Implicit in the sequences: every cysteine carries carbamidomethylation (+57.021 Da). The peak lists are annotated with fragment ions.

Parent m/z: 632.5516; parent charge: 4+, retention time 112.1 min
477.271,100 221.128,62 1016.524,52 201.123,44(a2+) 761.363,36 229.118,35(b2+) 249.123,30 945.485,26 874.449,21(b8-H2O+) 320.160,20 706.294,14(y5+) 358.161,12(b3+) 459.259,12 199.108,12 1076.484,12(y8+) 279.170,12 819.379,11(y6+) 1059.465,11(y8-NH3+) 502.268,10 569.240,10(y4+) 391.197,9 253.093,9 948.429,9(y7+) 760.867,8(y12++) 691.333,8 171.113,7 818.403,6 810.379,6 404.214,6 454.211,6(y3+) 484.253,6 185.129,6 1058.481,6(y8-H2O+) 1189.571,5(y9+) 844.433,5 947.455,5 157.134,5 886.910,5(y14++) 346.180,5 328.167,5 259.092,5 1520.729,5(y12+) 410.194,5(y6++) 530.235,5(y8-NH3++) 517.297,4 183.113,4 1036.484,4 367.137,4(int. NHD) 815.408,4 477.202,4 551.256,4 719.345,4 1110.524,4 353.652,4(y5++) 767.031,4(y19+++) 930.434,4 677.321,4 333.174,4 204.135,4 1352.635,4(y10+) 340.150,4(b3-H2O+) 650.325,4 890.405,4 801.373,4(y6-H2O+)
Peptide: VEEVALNHDPAYIQEIHDFCK (very high, 99%)
Error: -3.0 ppm
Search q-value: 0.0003
Source protein: Acetoin utilization protein (acuC2, O67877)
Residues: 53-73
Organism: Aquifex aeolicus
Order not shown by the fragments: V1-E2, V4-N7, H8-D9, P10-A11, F19-K21
Apparently also in the isolation window: TFAAIEDIAEGK, charge 2, m/z 632.83; its peaks: y2+ 204.135, b2+ 249.123, b3+ 320.160, y3+ 333.174, b4+ 391.197, y4+ 404.214, y5+ 517.297, y7+ 761.363, y9+ 945.485, y10+ 1016.524

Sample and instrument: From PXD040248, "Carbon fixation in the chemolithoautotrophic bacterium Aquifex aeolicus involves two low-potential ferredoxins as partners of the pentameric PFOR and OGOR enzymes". Derived from Aquifex aeolicus. Digestion protease: trypsin. The peptide ions were fragmented by HCD; the mass spectrometer was Q Exactive.